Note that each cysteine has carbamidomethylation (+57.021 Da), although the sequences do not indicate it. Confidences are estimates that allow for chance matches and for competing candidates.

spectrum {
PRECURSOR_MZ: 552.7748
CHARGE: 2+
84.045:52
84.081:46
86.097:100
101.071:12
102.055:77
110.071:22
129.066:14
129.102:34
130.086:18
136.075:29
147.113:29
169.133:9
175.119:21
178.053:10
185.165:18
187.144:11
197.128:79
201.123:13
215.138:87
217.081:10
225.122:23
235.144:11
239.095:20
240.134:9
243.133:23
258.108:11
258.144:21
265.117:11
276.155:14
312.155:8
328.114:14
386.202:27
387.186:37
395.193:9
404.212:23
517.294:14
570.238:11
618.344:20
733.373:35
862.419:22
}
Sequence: ELEDTIQEK 0.99
Modified residues: none | Matched intensity: 71% | Order not shown by the fragments: E1-L2
Peak labels:
84.045  E-H2O immonium
84.081  K-NH3 immonium
86.097  L/I immonium
101.071  Q immonium
102.055  a1
129.102  y1-H2O
130.086  y1-NH3
147.113  y1
215.138  a2
217.081  int DT
225.122  b2-H2O
243.133  b2
258.108  int QE
258.144  y2-H2O
276.155  y2
386.202  y3-H2O
387.186  y3-NH3
404.212  y3
517.294  y4
570.238  b5-H2O
618.344  y5
733.373  y6
862.419  y7

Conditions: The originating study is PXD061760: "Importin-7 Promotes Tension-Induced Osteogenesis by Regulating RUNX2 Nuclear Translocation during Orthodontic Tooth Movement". In terms of species, the sample is from Rattus norvegicus. The sample: material: bone marrow mesenchymal stem cells (lysate); pull-down: IgG control; extract: immunoprecipitate. Enzyme: trypsin. Acquired on Q Exactive. Fragment peaks have been charge-reduced to 1+ wherever their charge could be determined.